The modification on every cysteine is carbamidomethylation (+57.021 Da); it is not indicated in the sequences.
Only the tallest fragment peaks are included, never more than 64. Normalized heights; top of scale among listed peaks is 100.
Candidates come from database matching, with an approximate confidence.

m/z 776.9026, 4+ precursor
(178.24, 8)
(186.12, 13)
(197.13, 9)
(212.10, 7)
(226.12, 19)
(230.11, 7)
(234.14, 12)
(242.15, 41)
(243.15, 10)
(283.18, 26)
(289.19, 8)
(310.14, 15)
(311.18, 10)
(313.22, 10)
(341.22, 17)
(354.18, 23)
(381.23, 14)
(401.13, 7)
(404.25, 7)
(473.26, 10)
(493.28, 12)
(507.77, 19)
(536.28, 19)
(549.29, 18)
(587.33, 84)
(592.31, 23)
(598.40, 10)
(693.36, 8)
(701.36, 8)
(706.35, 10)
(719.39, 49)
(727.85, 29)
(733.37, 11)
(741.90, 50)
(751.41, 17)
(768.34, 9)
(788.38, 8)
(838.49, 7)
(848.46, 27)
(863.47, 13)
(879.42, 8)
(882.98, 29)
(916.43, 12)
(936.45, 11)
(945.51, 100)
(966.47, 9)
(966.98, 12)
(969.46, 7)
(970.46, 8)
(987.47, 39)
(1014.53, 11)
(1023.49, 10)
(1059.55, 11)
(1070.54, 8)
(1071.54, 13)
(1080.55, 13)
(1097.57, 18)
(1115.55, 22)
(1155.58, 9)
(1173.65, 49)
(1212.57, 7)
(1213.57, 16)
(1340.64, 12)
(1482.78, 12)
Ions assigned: 234.14 [y2 +SK] | 404.25 [y4 +GL] | 863.47 [y8] | 1173.65 [y11 +PGR] | 587.33 [y11^2] | 693.36 [y13^2 +PD] | 1482.78 [y14 +P] | 741.90 [y14^2] | 882.98 [y17^2 +PGK] | 1059.55 [y20^2 +PQQ] | 788.38 [b7] | 916.43 [b8 +Q] | 987.47 [b9 +A] | 1212.57 [b11 +PQ] | 1340.64 [b12 +Q] | 966.47 [b18^2] | 969.46 [b9-H2O] | 970.46 [b9-NH3] | 283.18 [int PGK] | 310.14 [int PPD] | 354.18 [int PQQ] | 592.31 [int PGKPPD] | 966.98 [b18^2 13C]
Assignment: KQELDSSQAPQQPGKPPDPGRPPQHGLSK
Confidence: 90%
Mods: none
Chemical formula: C133H214N42O44
Matched intensity: 41%
Bonds covered: 11 of 28
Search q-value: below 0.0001
Protein: Protein piccolo (Pclo, Q9QYX7)
Species: Mus musculus
Observed mass: 3103.581 Da

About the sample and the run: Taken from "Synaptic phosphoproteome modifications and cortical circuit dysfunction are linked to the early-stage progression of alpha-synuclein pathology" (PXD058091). The sample under study is from Mus musculus. Sample details: strain: C57; material: sensorimotor cortex homogenate; treatment: alpha-synuclein preformed fibrils; time: 3 months post-injection; extract: phosphopeptide enrichment (PolyMAC). Digestion: trypsin. Fragment spectra were generated by HCD and measured on Orbitrap Fusion Lumos.